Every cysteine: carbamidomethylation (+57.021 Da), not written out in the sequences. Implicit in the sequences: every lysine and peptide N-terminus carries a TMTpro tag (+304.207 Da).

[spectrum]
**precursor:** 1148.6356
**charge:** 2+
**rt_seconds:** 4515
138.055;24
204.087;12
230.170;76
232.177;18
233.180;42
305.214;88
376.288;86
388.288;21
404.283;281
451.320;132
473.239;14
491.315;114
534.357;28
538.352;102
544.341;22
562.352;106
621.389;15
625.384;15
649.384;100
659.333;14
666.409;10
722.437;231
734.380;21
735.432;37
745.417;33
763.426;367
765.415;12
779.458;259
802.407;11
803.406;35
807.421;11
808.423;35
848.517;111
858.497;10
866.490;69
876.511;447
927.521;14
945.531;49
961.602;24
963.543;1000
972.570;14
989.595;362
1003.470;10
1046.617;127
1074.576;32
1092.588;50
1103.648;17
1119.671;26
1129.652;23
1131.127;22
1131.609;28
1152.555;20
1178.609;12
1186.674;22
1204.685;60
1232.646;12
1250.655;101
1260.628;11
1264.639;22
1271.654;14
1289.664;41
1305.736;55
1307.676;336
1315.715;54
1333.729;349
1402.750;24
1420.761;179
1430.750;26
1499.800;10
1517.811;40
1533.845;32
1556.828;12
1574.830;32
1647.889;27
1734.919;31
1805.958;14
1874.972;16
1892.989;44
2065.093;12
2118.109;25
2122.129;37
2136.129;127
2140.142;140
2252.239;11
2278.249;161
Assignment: VSASNILGTGEPSGPSSK
How sure: 99%
PTMs: only the fixed ones | Theoretical neutral mass: 2295.2567 Da | Share of listed intensity explained: 84% | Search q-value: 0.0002 | Protein match: Contactin-2 (Cntn2, P22063) | Organism: Rattus norvegicus | Residues the ladder does not order: T9-G10
Fragment matches: 451.32 is y1 | 538.35 is y2 | 625.38 is y3 | 722.44 is y4 | 779.46 is y5 | 866.49 is y6 | 963.54 is y7 | 1092.59 is y8 | 1250.66 is y10 | 1307.68 is y11 | 1420.76 is y12 | 1533.85 is y13 | 1647.89 is y14 | 1734.92 is y15 | 1805.96 is y16 | 1892.99 is y17 | 404.28 is b1 | 491.32 is b2 | 562.35 is b3 | 649.38 is b4 | 763.43 is b5 | 876.51 is b6 | 989.60 is b7 | 1046.62 is b8 | 1204.69 is b10 | 1333.73 is b11 | 1517.81 is b13 | 1574.83 is b14 | 945.53 is y7-H2O | 1074.58 is y8-H2O | 1232.65 is y10-H2O | 1289.66 is y11-H2O | 1402.75 is y12-H2O | 1874.97 is y17-H2O | 544.34 is b3-H2O | 745.42 is b5-H2O | 858.50 is b6-H2O | 972.57 is b7-NH3 | 1129.65 is b9-H2O | 1186.67 is b10-H2O | 1315.72 is b11-H2O | 1499.80 is b13-H2O | 1556.83 is b14-H2O | 376.29 is a1 | 534.36 is a3 | 621.39 is a4 | 735.43 is a5 | 848.52 is a6 | 961.60 is a7 | 1305.74 is a11 | 305.21 is whole tag

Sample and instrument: Taxon: Rattus norvegicus. Experimental condition: material: hippocampus; time: young adult (8 weeks old at start); tmt mix: ethanol gavage and water gavage rats; fraction: 7. Proteins were digested with trypsin. The mass spectrometer was Q Exactive HF.